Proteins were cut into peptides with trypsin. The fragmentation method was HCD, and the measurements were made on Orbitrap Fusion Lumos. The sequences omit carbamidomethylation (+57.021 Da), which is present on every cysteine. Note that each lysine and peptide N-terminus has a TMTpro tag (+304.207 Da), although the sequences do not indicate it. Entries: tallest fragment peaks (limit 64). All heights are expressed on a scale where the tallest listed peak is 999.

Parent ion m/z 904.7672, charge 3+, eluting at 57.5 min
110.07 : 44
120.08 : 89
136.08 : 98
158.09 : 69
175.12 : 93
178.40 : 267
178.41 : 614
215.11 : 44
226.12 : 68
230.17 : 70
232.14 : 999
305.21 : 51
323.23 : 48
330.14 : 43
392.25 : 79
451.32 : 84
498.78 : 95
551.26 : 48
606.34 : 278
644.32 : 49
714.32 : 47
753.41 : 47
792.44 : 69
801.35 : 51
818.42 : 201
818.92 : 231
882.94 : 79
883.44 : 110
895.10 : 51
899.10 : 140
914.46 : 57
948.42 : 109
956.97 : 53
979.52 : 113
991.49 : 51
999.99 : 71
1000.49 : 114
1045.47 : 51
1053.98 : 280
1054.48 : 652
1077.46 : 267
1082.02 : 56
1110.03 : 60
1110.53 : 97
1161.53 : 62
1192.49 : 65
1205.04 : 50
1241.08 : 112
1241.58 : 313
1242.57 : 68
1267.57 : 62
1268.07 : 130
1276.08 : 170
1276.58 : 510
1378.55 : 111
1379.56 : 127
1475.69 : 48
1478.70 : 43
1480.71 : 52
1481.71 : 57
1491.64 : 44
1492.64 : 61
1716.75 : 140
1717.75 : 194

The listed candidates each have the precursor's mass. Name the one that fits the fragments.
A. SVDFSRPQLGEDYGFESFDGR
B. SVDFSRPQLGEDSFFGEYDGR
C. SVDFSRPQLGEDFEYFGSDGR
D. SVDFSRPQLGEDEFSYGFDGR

SVDFSRPQLGEDEFSYGFDGR (D). The b and y ion matches total 15 for A, 14 for B, 15 for C and 21 for D.

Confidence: 0.99
Peaks accounted for: {"imm(F)": 120.08, "imm(Y)": 136.08, "y1-NH3": 158.09, "y1": 175.12, "y2-NH3": 215.11, "int(PQ)": 226.12, "y2": 232.14, "cleaved tag": 305.21, "y3-NH3": 330.14, "b1": 392.25, "b6(2+)": 498.78, "y5": 551.26, "b3": 606.34, "y6": 714.32, "b4": 753.41, "y7": 801.35, "b12(2+)": 818.42, "b12(2+) M+1": 818.92, "b13(2+)": 882.94, "b13(2+) M+1": 883.44, "parent-NH3(3+)": 899.10, "y8": 948.42, "b6-NH3": 979.52, "b15-NH3(2+)": 991.49, "b15(2+)": 999.99, "b15(2+) M+1": 1000.49, "y18-NH3(2+)": 1045.47, "y18(2+)": 1053.98, "y18(2+) M+1": 1054.48, "y9": 1077.46, "b17(2+)": 1110.03, "b17(2+) M+1": 1110.53, "y10": 1192.49, "b19(2+)": 1241.08, "b19(2+) M+1": 1241.58, "y12": 1378.55, "y12 M+1": 1379.56, "y13": 1491.64, "y13 M+1": 1492.64, "y15": 1716.75, "y15 M+1": 1717.75}